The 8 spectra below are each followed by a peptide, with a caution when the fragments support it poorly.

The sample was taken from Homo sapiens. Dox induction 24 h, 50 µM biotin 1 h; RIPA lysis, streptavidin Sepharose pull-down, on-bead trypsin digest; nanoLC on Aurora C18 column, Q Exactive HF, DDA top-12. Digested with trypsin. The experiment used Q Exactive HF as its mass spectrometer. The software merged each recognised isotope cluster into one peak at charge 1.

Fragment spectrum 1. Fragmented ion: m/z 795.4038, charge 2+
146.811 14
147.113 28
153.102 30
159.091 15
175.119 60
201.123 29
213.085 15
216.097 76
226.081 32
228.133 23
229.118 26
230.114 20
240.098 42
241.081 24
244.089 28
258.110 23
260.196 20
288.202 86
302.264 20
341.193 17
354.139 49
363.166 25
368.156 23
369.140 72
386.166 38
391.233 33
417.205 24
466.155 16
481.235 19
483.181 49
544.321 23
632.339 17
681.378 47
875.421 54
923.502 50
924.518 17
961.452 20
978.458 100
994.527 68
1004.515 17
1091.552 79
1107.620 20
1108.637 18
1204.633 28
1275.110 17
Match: QQN[Ammonia-loss]ELAELHANLAR
Match confidence: very weak
Other possibilities: Q[Ammonia-loss]QNELAELHANLAR [very weak]; QQ[Ammonia-loss]NELAELHANLAR [very weak]
Ions assigned for the first candidate: y1+ at 175.119 | y5+ at 544.321 | y6+ at 681.378 | y8+ at 923.502 | y9+ at 994.527 | y10+ at 1107.620 | b3+ at 354.139 | b4+ at 483.181 | b2-NH3+ at 240.098 | b4-NH3+ at 466.155

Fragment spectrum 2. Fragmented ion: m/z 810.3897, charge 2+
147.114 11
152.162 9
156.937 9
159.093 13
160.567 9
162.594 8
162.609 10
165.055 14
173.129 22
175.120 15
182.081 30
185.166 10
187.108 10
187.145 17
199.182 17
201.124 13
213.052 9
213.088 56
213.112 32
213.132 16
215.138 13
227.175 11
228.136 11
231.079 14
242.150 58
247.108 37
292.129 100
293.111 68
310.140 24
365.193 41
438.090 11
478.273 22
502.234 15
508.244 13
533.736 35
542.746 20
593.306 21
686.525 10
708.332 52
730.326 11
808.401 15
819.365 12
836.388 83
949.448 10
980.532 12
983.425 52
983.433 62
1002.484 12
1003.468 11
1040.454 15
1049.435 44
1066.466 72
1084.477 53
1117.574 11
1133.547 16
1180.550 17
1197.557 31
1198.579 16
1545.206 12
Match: NLHLDDQM[Oxidation]TLLQY
Match confidence: very strong
Chemical formula: C70H110N18O24S
Precursor mass error: -0.8 ppm
Share of listed intensity explained: 59%
Termini: one end was not made by the enzyme
Ions assigned: y1+ at 182.081 | y2+ at 310.140 | b2+ at 228.136 | b3+ at 365.193 | b4+ at 478.273 | b5+ at 593.306 | b6+ at 708.332 | b7+ at 836.388 | b8+ at 983.425 | b9+ at 1084.477 | b9++ at 542.746 | b10+ at 1197.557 | y2-H2O+ at 292.129 | y2-NH3+ at 293.111 | b7-NH3+ at 819.365 | b9-H2O+ at 1066.466 | b9-H2O++ at 533.736 | b10-NH3+ at 1180.550 | a7+ at 808.401 | int(TL-CO) at 187.145 | int(LL-CO) at 199.182 | int(TL) at 215.138 | int(LL) at 227.175 | int(LQ) at 242.150

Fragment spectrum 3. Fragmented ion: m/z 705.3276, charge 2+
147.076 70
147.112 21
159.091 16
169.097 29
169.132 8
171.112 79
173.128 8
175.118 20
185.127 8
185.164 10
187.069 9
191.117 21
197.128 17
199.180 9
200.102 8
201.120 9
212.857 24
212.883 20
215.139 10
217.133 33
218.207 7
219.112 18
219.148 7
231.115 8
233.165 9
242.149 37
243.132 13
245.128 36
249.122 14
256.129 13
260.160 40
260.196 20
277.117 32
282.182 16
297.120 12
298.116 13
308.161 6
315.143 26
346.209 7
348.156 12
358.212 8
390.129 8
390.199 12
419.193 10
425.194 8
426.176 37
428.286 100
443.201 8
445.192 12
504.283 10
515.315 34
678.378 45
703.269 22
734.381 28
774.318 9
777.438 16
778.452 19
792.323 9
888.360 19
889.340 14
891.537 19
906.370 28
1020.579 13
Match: QWQYDANPFLQ
Match confidence: very strong
Chemical formula: C66H88N16O19
Precursor mass error: -0.4 ppm
Share of listed intensity explained: 30%
Termini: one end was not made by the enzyme
Ions assigned: y1+ at 147.076 | y2+ at 260.160 | y4+ at 504.283 | b2+ at 315.143 | b3+ at 443.201 | b6+ at 792.323 | b7+ at 906.370 | y2-H2O+ at 242.149 | y2-NH3+ at 243.132 | y3-NH3+ at 390.199 | b2-NH3+ at 298.116 | b3-H2O+ at 425.194 | b3-NH3+ at 426.176 | b6-H2O+ at 774.318 | b7-H2O+ at 888.360 | b7-NH3+ at 889.340 | int(PFL) at 358.212 | immonium W at 159.091

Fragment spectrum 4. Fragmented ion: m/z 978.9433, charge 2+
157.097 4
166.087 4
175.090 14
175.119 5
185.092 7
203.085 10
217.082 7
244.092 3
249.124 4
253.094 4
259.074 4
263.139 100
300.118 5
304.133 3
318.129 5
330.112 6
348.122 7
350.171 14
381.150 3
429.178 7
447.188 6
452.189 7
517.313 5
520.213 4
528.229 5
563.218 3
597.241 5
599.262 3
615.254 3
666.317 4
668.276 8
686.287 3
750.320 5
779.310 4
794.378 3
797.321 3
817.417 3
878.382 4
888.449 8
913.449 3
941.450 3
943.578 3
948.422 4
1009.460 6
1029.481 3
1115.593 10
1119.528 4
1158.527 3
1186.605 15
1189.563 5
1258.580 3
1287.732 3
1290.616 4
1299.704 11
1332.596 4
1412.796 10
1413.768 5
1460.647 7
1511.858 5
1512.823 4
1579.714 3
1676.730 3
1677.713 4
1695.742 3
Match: AMTDTFTLQAHDQFSPF
Match confidence: very strong
Chemical formula: C88H125N21O28S
Precursor mass error: -0.2 ppm
Share of listed intensity explained: 58%
Termini: one end was not made by the enzyme
Ions assigned: y1+ at 166.087 | y2+ at 263.139 | y3+ at 350.171 | y8+ at 948.422 | y10+ at 1189.563 | y11+ at 1290.616 | b2+ at 203.085 | b3+ at 304.133 | b9+ at 1009.460 | b12+ at 1332.596 | b13+ at 1460.647 | b7-H2O+ at 750.320 | b15-H2O+ at 1676.730 | b15-NH3+ at 1677.713 | a2+ at 175.090 | int(SP-CO) at 157.097 | int(SP) at 185.092 | int(TD) at 217.082 | int(DQ) at 244.092 | int(TF) at 249.124 | int(HD) at 253.094 | int(TDT-H2O) at 300.118 | int(TDT) at 318.129 | int(MTD-H2O) at 330.112 | int(MTD) at 348.122 | int(HDQ) at 381.150 | int(QAHD) at 452.189

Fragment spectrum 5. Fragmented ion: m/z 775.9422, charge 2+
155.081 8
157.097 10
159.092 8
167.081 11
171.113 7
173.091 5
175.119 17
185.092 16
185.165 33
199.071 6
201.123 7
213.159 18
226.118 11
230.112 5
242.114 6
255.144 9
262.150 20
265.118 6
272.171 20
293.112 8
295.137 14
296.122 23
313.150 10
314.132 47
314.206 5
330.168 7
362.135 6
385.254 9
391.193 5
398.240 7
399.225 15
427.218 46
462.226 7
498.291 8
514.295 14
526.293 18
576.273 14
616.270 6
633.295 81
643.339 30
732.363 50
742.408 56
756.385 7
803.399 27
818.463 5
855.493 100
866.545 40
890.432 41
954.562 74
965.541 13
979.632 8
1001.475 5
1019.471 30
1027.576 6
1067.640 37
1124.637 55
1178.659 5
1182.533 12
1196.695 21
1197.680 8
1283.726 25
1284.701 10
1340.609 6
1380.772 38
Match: AVPSELVLVEEIPR
Match confidence: very strong
Chemical formula: C70H119N17O22
Precursor mass error: -1.1 ppm
Share of listed intensity explained: 45%
Termini: one end was not made by the enzyme
Ions assigned: y1+ at 175.119 | y2+ at 272.171 | y3+ at 385.254 | y4+ at 514.295 | y5+ at 643.339 | y6+ at 742.408 | y7+ at 855.493 | y8+ at 954.562 | y9+ at 1067.640 | y10+ at 1196.695 | y11+ at 1283.726 | y12+ at 1380.772 | b2+ at 171.113 | y2-NH3+ at 255.144 | int(PSE-H2O) at 296.122 | int(PSE) at 314.132 | int(SEL) at 330.168 | int(PSEL) at 427.218

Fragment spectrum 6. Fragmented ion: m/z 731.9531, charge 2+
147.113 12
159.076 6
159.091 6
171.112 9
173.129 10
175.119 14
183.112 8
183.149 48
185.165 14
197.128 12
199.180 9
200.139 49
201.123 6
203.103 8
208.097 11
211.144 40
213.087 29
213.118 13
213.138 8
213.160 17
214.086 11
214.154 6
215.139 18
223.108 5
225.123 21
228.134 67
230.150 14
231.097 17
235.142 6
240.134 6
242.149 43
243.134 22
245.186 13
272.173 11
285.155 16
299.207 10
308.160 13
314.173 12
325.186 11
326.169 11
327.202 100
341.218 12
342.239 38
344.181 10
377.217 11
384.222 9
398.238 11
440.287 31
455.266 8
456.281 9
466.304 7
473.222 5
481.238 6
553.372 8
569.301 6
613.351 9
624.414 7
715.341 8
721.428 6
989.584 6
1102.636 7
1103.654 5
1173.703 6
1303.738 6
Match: NLVLIAGGVGINPLL
Match confidence: very strong
Chemical formula: C68H119N17O18
Precursor mass error: -0.2 ppm
Share of listed intensity explained: 42%
Termini: one end was not made by the enzyme
Ions assigned: y2+ at 245.186 | y3+ at 342.239 | y4+ at 456.281 | b2+ at 228.134 | b3+ at 327.202 | b4+ at 440.287 | b5+ at 553.372 | b8-NH3+ at 721.428 | b12-H2O+ at 1103.654 | a2+ at 200.139 | a3+ at 299.207 | int(IAG) at 242.149 | int(GIN) at 285.155 | int(INP) at 325.186 | int(VGIN) at 384.222

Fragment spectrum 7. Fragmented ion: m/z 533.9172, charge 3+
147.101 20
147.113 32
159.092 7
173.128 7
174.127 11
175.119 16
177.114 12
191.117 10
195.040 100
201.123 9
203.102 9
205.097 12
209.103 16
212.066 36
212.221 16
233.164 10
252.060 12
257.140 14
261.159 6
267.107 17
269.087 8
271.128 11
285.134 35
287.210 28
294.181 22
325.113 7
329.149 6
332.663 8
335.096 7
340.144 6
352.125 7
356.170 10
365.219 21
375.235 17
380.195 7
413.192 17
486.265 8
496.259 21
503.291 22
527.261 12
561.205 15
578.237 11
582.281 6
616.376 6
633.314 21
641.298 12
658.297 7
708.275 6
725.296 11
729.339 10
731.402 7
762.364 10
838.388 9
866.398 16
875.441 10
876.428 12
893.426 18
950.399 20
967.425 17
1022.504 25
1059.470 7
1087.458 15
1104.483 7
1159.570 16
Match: N[Ammonia-loss]NGTAHFLEHMAFK
Match confidence: very weak
Other possibilities: NN[Ammonia-loss]GTAHFLEHMAFK [very weak]
Ions assigned for the first candidate: y1+ at 147.113 | y2+ at 294.181 | y3+ at 365.219 | y4+ at 496.259 | y5+ at 633.314 | y6+ at 762.364 | y7+ at 875.441 | y8+ at 1022.504 | y9+ at 1159.570 | b2+ at 212.066 | b3+ at 269.087 | b6+ at 578.237 | b7+ at 725.296 | b8+ at 838.388 | b9+ at 967.425 | b10+ at 1104.483 | b2-NH3+ at 195.040 | b3-NH3+ at 252.060 | b4-H2O+ at 352.125 | b6-NH3+ at 561.205 | b7-NH3+ at 708.275 | b9-NH3+ at 950.399 | b10-NH3+ at 1087.458 | int(AH) at 209.103 | int(FL-CO) at 233.164 | int(HF-CO) at 257.140 | int(FL) at 261.159 | int(EH) at 267.107 | int(HF) at 285.134 | int(HMA) at 340.144 | int(AHF) at 356.170 | int(LEH) at 380.195 | int(HFLE) at 527.261

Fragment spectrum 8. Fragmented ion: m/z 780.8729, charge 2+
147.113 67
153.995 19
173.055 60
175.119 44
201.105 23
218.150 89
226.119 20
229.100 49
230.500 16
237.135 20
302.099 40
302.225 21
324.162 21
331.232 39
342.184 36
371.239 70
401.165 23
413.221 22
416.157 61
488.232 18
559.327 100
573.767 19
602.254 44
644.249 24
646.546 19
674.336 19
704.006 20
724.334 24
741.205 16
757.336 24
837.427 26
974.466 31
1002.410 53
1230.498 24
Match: GDEVSVHYDPMIAK
Match confidence: very strong
Chemical formula: C68H105N17O23S
Precursor mass error: +1.4 ppm
Share of listed intensity explained: 65%
Termini: one end was not made by the enzyme
Ions assigned: y1+ at 147.113 | y2+ at 218.150 | y3+ at 331.232 | y5+ at 559.327 | y7+ at 837.427 | y8+ at 974.466 | b2+ at 173.055 | b3+ at 302.099 | b4+ at 401.165 | b7+ at 724.334 | b9+ at 1002.410 | b11+ at 1230.498 | int(PM-CO) at 201.105 | int(PM) at 229.100 | int(VH) at 237.135 | int(PMI) at 342.184 | int(PMIA) at 413.221 | int(HYD) at 416.157